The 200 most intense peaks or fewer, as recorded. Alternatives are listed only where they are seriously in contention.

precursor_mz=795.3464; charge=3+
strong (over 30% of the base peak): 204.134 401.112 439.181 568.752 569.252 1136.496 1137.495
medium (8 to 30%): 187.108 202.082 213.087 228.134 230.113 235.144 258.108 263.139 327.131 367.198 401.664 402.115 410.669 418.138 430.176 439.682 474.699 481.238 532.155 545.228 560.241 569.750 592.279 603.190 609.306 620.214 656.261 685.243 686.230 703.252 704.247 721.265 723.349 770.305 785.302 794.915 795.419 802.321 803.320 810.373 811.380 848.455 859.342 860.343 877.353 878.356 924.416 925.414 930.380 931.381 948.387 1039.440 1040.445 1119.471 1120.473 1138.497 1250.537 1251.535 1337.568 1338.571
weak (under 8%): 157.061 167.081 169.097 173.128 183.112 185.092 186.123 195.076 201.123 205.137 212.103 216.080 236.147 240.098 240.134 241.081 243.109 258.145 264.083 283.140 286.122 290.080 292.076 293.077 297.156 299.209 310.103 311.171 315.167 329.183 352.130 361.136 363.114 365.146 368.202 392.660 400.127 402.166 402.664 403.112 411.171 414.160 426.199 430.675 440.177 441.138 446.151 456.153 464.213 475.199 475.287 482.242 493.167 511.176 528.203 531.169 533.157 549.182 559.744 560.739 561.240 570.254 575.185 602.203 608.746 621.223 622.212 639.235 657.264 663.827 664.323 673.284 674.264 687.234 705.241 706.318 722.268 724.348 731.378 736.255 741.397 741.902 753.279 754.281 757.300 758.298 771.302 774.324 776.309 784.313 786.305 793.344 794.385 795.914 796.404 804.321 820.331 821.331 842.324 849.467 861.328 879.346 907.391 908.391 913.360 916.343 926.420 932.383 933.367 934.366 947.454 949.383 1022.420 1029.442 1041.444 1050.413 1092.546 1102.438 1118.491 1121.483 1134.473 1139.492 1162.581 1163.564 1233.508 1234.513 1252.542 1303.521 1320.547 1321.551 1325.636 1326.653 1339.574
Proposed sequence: QEC[Carbamidomethyl]MATVGAVSNPDNSNQNYGK
Confidence: confident
Mods: carbamidomethylation on C3
Chemical formula: C95H150N30O38S2
Calculated monoisotopic mass: 2383.0169 Da
Precursor error: +0.2 ppm
Intensity explained: 67%
Cleavages seen: 17 of 21
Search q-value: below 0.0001
From protein: Large ribosomal subunit protein uL2 (rplB, Q5LW59)
Precursor neutral mass: 2383.017 Da
What each peak is: 173.128 -> internal-TV-CO, 183.112 -> internal-TV-H2O, 185.092 -> internal-PD-CO, 186.123 -> y2-H2O, 187.108 -> y2-NH3, 201.123 -> internal-TV, 202.082 -> internal-SN, 204.134 -> y2, 205.137 -> y2 iso1, 212.103 -> internal-NP, 213.087 -> internal-PD, 228.134 -> internal-VGA, 230.113 -> a2, 240.098 -> b2-H2O, 240.134 -> internal-TVG-H2O, 241.081 -> b2-NH3, 243.109 -> internal-NQ, 258.108 -> b2, 258.145 -> internal-TVG, 264.083 -> internal-C[Carbamidomethyl]M-CO, 290.080 -> internal-EC[Carbamidomethyl], 292.076 -> internal-C[Carbamidomethyl]M, 315.167 -> internal-GAVS, 327.131 -> internal-NPD, 329.183 -> internal-ATVG, 363.114 -> internal-C[Carbamidomethyl]MA, 367.198 -> y3, 368.202 -> y3 iso1, 400.127 -> b3-H2O, 401.112 -> b3-NH3, 402.115 -> b3-NH3 iso1, 414.160 -> internal-SNPD, 418.138 -> b3, 464.213 -> y4-NH3, 481.238 -> y4, 482.242 -> y4 iso1, 528.203 -> internal-PDNSN, 531.169 -> b4-H2O, 532.155 -> b4-NH3, 533.157 -> b4-NH3 iso1, 549.182 -> b4, 559.744 -> y10-H2O^2, 560.241 -> y10-NH3^2, 560.739 -> y10-NH3^2 iso1, 561.240 -> y10-NH3^2 iso2, 568.752 -> y10^2, 569.252 -> y10^2 iso1, 569.750 -> y10^2 iso2, 570.254 -> y10^2 iso3, 602.203 -> b5-H2O, 603.190 -> b5-NH3, 620.214 -> b5, 621.223 -> b5 iso1, 656.261 -> internal-PDNSNQ, 657.264 -> internal-PDNSNQ iso1, 703.252 -> b6-H2O, 706.318 -> y6-NH3, 721.265 -> b6, 722.268 -> b6 iso1, 793.344 -> y7-NH3, 802.321 -> b7-H2O, 803.320 -> b7-H2O iso1, 804.321 -> b7-H2O iso2, 810.373 -> y7, 811.380 -> y7 iso1, 820.331 -> b7, 821.331 -> b7 iso1, 859.342 -> b8-H2O, 860.343 -> b8-H2O iso1, 877.353 -> b8, 878.356 -> b8 iso1, 907.391 -> y8-NH3, 908.391 -> y8-NH3 iso1, 924.416 -> y8, 925.414 -> y8 iso1, 926.420 -> y8 iso2, 930.380 -> b9-H2O, 931.381 -> b9-H2O iso1, 932.383 -> b9-H2O iso2, 948.387 -> b9, 949.383 -> b9 iso1, 1022.420 -> y9-NH3, 1029.442 -> b10-H2O, 1039.440 -> y9, 1040.445 -> y9 iso1, 1041.444 -> y9 iso2, 1118.491 -> y10-H2O, 1119.471 -> y10-NH3, 1120.473 -> y10-NH3 iso1, 1121.483 -> y10-NH3 iso2, 1136.496 -> y10, 1137.495 -> y10 iso1, 1138.497 -> y10 iso2, 1139.492 -> y10 iso3, 1233.508 -> y11-NH3, 1234.513 -> y11-NH3 iso1, 1250.537 -> y11, 1251.535 -> y11 iso1, 1252.542 -> y11 iso2, 1320.547 -> y12-NH3, 1321.551 -> y12-NH3 iso1, 1337.568 -> y12, 1338.571 -> y12 iso1, 1339.574 -> y12 iso2

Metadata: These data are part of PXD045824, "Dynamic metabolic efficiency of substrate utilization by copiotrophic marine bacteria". The study covers Alteromonas macleodii and Ruegeria pomeroyi DSS-3. Sample details: strain: DSS-3; material: cells; medium: acetate. Proteolytic enzyme: trypsin. Note that the instrument was Orbitrap Fusion.